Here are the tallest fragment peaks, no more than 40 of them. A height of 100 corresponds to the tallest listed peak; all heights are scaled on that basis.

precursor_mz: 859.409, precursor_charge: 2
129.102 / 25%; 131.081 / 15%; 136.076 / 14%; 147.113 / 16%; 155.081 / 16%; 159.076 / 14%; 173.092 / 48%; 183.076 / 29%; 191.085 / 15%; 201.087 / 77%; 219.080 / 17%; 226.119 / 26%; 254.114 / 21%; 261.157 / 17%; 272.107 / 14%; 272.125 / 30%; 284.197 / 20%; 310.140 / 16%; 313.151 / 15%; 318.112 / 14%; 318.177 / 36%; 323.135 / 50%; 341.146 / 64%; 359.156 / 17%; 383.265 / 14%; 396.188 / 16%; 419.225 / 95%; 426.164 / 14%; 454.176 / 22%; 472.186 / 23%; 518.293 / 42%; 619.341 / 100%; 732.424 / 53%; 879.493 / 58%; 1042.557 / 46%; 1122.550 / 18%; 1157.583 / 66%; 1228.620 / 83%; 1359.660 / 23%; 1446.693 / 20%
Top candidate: EAASMADYFITVTGNK
How sure: near certain, 99%
Modified residues: none
Formula: C75H116N18O26S
Monoisotopic mass: 1716.8029 Da
Intensity explained: 83%
Bonds covered: 14 of 15
Protein match: Adenosylhomocysteinase (ahcY, A0A857DIM0)
Position in protein: 259-274
Observed mass: 1716.803 Da
Order not shown by the fragments: E1-A2
Ion assignments: y6 (619.341), y4 (419.225), y11 (1228.620), b2 (201.087), y10 (1157.583), b4-H2O (341.146), y8 (879.493), y7 (732.424), a2 (173.092), y9 (1042.557), y5 (518.293), y3 (318.177), b3 (272.125), b2-H2O (183.076), y1-H2O (129.102), b5-H2O (472.186), y12 (1359.660), b3-H2O (254.114), y13 (1446.693), b4 (359.156), internal-SM (219.080), y2 (261.157), y1 (147.113), internal-SM-CO (191.085), internal-AS-CO (131.081), internal-AS (159.076), imm(Y) (136.076), internal-MAD (318.112), internal-DYF (426.164)

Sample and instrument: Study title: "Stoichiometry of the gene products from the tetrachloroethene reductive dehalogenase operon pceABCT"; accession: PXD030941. Taxon: Dehalobacter restrictus. Protein cleavage by trypsin. Instrument used: Orbitrap Exploris 480. Fragmentation used: HCD.